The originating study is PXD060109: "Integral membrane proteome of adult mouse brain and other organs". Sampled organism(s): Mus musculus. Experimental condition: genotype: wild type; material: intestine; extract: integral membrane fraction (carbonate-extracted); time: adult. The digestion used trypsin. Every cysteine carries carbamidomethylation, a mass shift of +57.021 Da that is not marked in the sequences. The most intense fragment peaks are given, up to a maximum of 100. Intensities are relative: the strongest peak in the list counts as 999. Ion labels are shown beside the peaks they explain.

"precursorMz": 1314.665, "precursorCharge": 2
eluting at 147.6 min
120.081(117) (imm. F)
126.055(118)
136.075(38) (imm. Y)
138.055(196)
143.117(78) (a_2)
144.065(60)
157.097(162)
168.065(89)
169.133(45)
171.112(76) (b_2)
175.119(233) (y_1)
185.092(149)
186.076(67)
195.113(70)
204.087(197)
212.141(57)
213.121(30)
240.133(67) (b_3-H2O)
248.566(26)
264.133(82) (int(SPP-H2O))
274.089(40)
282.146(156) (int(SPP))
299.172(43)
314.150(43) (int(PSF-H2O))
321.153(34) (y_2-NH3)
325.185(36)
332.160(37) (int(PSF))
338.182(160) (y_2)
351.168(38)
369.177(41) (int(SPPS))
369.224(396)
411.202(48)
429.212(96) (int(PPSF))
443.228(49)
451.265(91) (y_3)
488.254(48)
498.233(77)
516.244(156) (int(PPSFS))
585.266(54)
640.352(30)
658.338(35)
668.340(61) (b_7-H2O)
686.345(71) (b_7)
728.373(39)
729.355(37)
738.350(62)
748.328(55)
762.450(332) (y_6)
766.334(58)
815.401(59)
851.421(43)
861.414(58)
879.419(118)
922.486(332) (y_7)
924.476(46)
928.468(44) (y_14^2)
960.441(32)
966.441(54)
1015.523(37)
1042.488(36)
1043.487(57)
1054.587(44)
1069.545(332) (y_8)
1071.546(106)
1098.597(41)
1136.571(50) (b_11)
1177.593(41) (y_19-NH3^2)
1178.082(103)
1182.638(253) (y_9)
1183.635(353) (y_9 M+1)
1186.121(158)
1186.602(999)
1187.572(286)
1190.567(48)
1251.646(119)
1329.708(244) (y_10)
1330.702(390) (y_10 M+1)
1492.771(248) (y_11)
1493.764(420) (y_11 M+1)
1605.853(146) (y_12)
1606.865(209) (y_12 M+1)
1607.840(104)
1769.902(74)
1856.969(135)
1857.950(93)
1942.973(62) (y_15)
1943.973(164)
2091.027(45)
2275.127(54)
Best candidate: GISPPSFSSYLYFLFCPTLIYR
Confidence in the match: 99%
PTMs: only the fixed ones
Chemical formula: C128H182N26O32S
Calculated monoisotopic mass: 2627.3134 Da
Share of listed intensity explained: 48%
Backbone bonds with an ion: 13 of 21
From protein: Sterol O-acyltransferase 2 (Soat2, O88908)
Protein positions: 265-286
Neutral mass: 2627.315 Da
Residues the ladder does not order: G1-I2, S3-F7, S9-Y10, P17-L19